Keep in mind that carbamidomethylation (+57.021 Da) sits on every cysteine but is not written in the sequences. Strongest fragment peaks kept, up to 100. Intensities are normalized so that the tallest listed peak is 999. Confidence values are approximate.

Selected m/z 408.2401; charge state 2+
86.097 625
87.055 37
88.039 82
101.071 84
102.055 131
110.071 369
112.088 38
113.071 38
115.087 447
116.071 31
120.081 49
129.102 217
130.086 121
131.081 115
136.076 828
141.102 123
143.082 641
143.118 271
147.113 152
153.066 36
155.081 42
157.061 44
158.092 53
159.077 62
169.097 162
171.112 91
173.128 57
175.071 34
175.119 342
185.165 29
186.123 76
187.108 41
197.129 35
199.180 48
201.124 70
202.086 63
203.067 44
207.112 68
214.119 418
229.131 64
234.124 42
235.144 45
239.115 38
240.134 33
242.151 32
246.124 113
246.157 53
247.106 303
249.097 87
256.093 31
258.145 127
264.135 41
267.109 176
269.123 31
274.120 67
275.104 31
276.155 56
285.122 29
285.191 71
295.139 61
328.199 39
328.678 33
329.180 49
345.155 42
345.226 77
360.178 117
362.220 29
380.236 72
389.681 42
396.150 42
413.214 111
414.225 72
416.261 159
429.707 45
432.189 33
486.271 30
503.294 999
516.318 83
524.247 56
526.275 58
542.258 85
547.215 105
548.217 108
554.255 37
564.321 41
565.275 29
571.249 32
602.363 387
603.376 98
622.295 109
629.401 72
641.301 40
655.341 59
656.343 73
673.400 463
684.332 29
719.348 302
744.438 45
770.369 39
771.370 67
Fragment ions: 112.088 [R-NH3 immonium] | 115.087 [a2+] | 143.082 [b2+] | 158.092 [y1-NH3+] | 175.119 [y1+] | 186.123 [a3+] | 214.119 [b3+] | 229.131 [y2-NH3+] | 240.134 [internal AVS-H2O] | 242.151 [internal AAV] | 246.157 [y2+] | 258.145 [internal AVS] | 328.199 [y3-NH3+] | 329.180 [internal AAVS] | 345.226 [y3+] | 416.261 [y4+] | 486.271 [y5-NH3+] | 503.294 [y5+] | 602.363 [y6+] | 673.400 [y7+] | 744.438 [y8+]
Assignment: AAAVSAVAR (confidence 99%)
PTMs: none; Chemical formula: C34H62N12O11; Precursor mass error: -0.6 ppm; Backbone bonds with an ion: 8 of 8; Species: Bombyx mori

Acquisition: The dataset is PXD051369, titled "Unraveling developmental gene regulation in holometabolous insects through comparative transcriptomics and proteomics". Sample from Bombyx mori. Developmental time course of the silkworm Bombyx mori covering egg, larval, pupal and adult stages, profiled by paired proteomics and 3' RNA-seq from the same whole-animal samples. Five pooled replicates per timepoint were measured by label-free single-shot proteomics to characterise stage-specific protein dynamics and compare them with transcripts and with Drosophila melanogaster. Sample details: material: whole animal; time: egg, freshly laid (white); stage: egg. Enzymatic digestion was performed using trypsin. Instrument: Orbitrap Exploris 480 (fragmentation by HCD).